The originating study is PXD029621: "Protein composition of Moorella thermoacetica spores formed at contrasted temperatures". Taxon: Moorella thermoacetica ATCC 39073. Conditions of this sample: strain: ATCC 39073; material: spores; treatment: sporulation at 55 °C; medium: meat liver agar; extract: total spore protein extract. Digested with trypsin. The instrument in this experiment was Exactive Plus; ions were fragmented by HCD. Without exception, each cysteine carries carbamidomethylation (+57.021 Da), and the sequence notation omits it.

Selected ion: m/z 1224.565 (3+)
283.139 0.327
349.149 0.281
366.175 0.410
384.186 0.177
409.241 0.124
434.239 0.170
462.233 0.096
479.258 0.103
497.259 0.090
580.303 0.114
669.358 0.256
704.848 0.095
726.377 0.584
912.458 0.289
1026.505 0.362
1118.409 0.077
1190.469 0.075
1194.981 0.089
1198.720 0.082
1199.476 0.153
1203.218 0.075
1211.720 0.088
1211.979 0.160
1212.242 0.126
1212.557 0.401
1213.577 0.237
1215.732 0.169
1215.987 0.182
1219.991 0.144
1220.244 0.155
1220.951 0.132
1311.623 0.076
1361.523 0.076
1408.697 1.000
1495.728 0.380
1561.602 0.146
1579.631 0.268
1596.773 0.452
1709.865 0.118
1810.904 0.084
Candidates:
* GAYGIGYDSDM[Oxidation]SQFAPNATLTSPVWNWGPYYVK, probable, 90%
Modified residues: oxidation on M11; Molecular formula: C170H235N39O51S; Explained intensity: 64%; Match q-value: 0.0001; Precursor neutral mass: 3670.673 Da
Interpreted peaks: 1408.697 (y11); 726.377 (y6); 1596.773 (y13); 1495.728 (y12); 1026.505 (y8); 283.139 (int APN); 912.458 (y7); 349.149 (b4); 1579.631 (b15); 669.358 (y5); 384.186 (int PNAT); 434.239 (a5); 1561.602 (b15-H2O); 409.241 (y3); 1709.865 (y14); 462.233 (b5); 704.848 (y11++); 1810.904 (y15); 1361.523 (b13); 1203.218 (p-CH4SO+++)